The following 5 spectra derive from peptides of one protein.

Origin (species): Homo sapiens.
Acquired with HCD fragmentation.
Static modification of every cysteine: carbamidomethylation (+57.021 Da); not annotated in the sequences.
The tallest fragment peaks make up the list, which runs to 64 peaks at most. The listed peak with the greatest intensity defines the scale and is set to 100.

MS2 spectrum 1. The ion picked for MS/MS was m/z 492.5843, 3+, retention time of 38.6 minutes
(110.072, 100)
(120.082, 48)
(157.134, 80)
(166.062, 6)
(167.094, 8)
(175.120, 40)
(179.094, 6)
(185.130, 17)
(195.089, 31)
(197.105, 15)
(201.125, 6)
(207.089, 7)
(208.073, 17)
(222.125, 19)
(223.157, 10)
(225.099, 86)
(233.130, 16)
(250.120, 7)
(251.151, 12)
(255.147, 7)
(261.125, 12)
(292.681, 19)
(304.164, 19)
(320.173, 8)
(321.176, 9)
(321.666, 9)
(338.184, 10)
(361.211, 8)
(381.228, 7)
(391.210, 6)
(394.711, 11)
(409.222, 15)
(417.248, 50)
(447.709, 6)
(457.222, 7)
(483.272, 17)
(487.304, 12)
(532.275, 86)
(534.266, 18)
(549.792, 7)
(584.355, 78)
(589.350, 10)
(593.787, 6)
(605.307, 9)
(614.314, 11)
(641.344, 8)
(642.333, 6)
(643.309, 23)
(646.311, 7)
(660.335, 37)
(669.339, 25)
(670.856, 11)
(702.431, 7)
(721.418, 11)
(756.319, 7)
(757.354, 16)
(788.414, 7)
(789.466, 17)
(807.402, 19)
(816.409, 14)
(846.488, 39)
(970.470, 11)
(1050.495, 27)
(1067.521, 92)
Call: ALSHPYFQDLER (0.99)
Annotation: 110.07 imm. H; 120.08 imm. F; 157.13 a2; 175.12 y1; 185.13 b2; 197.11 int(SH-28); 201.13 int(LS); 207.09 int(SH-18); 225.10 int(SH); 233.13 int(PY-28); 261.13 int(PY); 304.16 y2; 320.17 int(LSH-18); 321.67 y5-18^2; 338.18 int(LSH); 381.23 a4; 391.21 b4-18; 409.22 b4; 417.25 y3; 532.28 y4; 534.27 y8^2; 593.79 y9-18^2; 641.34 a6; 643.31 y5-17; 646.31 y10^2; 660.34 y5; 669.34 b6; 788.41 a7; 807.40 y6; 816.41 b7; 970.47 y7; 1050.50 y8-17; 1067.52 y8

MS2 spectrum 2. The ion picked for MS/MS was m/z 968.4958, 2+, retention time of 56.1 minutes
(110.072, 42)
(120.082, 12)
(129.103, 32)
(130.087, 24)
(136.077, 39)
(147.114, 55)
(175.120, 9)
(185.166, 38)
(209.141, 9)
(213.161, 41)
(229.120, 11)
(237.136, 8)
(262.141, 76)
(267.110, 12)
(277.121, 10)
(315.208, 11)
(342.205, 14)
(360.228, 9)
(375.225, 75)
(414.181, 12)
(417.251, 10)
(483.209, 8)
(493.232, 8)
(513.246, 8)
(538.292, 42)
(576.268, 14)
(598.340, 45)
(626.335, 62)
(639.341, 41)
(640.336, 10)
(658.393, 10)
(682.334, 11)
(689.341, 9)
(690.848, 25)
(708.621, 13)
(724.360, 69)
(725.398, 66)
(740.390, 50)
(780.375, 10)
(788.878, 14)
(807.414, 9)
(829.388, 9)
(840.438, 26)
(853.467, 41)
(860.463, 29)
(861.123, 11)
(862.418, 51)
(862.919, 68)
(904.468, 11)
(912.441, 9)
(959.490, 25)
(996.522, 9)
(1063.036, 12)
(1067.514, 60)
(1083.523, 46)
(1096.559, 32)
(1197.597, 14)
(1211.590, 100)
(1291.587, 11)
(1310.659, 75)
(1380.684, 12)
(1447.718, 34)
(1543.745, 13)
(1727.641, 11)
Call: LVFEHVDQDLTTYLDK (0.99)
Annotation: 110.07 imm. H; 120.08 imm. F; 129.10 y1-18; 130.09 y1-17; 136.08 imm. Y; 147.11 y1; 185.17 a2; 209.14 int(HV-28); 213.16 b2; 229.12 int(DL); 237.14 int(HV); 262.14 y2; 267.11 int(EH); 277.12 int(FE); 360.23 b3; 375.23 y3; 414.18 int(FEH); 493.23 int(TYLD); 513.25 int(VFEH); 538.29 y4; 598.34 a5; 626.34 b5; 639.34 y5; 690.85 b12-18^2; 724.36 y12^2; 725.40 b6; 740.39 y6; 780.38 y13-17^2; 788.88 y13^2; 840.44 b7; 853.47 y7; 862.42 y14^2; 862.92 y14^2 isotope; 959.49 p-18^2; 1083.52 b9; 1096.56 y9; 1211.59 y10; 1310.66 y11; 1380.68 b12-18; 1447.72 y12; 1543.75 b13-18

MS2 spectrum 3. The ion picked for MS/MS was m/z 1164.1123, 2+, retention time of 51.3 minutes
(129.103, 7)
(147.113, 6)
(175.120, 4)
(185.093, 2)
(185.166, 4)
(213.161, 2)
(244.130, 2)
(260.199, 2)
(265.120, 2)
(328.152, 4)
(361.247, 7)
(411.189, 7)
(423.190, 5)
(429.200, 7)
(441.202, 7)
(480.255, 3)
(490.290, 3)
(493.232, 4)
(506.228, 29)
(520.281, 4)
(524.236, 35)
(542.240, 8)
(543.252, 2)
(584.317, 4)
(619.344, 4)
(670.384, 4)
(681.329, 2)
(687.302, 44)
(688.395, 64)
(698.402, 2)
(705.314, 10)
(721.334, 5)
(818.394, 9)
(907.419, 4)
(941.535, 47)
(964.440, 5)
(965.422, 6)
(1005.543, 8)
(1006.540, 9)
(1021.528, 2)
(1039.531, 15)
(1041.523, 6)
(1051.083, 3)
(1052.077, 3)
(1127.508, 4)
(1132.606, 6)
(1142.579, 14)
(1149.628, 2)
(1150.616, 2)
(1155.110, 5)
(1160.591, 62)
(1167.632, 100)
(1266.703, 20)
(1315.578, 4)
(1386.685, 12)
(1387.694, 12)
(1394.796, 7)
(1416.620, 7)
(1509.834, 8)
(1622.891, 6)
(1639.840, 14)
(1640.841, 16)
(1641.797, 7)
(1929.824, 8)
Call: (pyro)-QDLTTYLDKVPEPGVPTETIK (0.99)
Annotation: 129.10 y1-18; 147.11 y1; 244.13 int(DK); 260.20 y2; 265.12 int(TY); 328.15 int(PTE); 361.25 y3; 423.19 b4-18; 429.20 int(PTET); 441.20 b4; 490.29 y4; 493.23 int(TYLD); 520.28 int(YLDK); 524.24 b5-18; 584.32 y11^2; 670.38 y6-18; 687.30 b6-18; 688.40 y6; 705.31 b6; 818.39 b7; 941.54 y9; 1051.08 y19^2; 1142.58 b10-18; 1149.63 y11-18; 1150.62 y11-17; 1155.11 p-18^2; 1160.59 b10; 1167.63 y11; 1266.70 y12; 1386.69 b12; 1387.69 b12 isotope; 1394.80 y13; 1509.83 y14; 1639.84 b15; 1640.84 b15 isotope

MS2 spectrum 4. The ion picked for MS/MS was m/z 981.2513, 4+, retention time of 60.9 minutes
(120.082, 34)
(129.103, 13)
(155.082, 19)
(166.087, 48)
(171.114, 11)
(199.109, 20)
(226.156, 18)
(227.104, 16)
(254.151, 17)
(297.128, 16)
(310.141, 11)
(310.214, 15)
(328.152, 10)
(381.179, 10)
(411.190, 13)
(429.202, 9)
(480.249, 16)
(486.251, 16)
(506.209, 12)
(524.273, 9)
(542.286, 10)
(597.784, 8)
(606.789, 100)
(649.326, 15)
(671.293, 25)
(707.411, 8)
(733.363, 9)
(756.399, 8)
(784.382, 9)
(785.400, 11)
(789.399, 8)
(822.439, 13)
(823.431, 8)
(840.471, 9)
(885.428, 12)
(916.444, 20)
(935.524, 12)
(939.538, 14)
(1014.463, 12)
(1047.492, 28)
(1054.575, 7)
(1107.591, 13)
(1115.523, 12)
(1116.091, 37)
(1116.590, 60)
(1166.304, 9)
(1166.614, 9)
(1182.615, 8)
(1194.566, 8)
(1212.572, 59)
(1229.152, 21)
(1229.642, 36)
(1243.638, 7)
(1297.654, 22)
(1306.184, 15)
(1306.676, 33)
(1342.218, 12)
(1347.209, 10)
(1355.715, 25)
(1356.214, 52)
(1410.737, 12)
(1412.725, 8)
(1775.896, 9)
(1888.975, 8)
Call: LTLVFEHVDQDLTTYLDKVPEPGVPTETIKDMMF (0.99)
Annotation: 120.08 imm. F; 155.08 int(PG); 166.09 y1; 171.11 int(PT-28); 199.11 int(PT); 227.10 int(PE); 254.15 int(PGV); 297.13 y2; 310.14 int(PTE-18); 310.21 b3-18; 328.15 int(PTE); 381.18 int(PEPG); 429.20 int(PTET); 480.25 int(PEPGV); 542.29 int(PTETI); 597.78 y10-18^2; 606.79 y10^2; 649.33 b11^2; 671.29 y5; 733.36 y13^2; 756.40 b13^2; 784.38 y6; 840.47 b7; 885.43 y7; 939.54 b8; 1014.46 y8; 1054.58 b9; 1107.59 b19-17^2; 1115.52 y9; 1116.09 b19^2; 1116.59 b19^2 isotope; 1182.62 b10; 1194.57 y10-18; 1212.57 y10; 1229.15 b21^2; 1297.65 b11; 1306.18 b23^2; 1306.68 b23^2 isotope; 1347.21 b24-17^2; 1355.72 b24^2; 1356.21 b24^2 isotope; 1410.74 b12; 1775.90 b15; 1888.98 b16

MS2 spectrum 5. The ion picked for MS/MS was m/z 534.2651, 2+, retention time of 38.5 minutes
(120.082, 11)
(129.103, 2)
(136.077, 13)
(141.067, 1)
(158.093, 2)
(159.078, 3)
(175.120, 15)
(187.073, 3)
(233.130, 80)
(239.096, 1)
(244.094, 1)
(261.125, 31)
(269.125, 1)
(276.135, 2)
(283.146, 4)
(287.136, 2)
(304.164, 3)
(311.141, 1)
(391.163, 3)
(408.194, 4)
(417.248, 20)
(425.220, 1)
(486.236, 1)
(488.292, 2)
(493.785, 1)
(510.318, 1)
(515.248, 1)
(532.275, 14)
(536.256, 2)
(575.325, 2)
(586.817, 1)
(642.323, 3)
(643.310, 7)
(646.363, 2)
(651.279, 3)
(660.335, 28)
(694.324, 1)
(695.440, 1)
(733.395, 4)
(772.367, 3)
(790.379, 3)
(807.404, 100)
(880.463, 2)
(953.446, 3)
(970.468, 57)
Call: PYFQDLER (0.99)
Annotation: 120.08 imm. F; 136.08 imm. Y; 158.09 y1-17; 175.12 y1; 233.13 a2; 244.09 int(QD); 261.13 b2; 276.14 int(FQ); 283.15 int(YF-28); 287.14 y2-17; 304.16 y2; 311.14 int(YF); 391.16 int(FQD); 408.19 b3; 417.25 y3; 515.25 y4-17; 532.28 y4; 536.26 b4; 642.32 y5-18; 643.31 y5-17; 651.28 b5; 660.34 y5; 790.38 y6-17; 807.40 y6; 953.45 y7-17; 970.47 y7

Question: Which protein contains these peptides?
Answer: Cyclin-dependent kinase 6 (CDK6, Q00534).

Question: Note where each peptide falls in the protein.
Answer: LTLVFEHVDQDLTTYLDKVPEPGVPTETIKDMMF (94-127), LVFEHVDQDLTTYLDK (96-111), QDLTTYLDKVPEPGVPTETIK (103-123), ALSHPYFQDLER (294-305), PYFQDLER (298-305).

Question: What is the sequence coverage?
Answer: 46 of 326 amino acid residues (14%).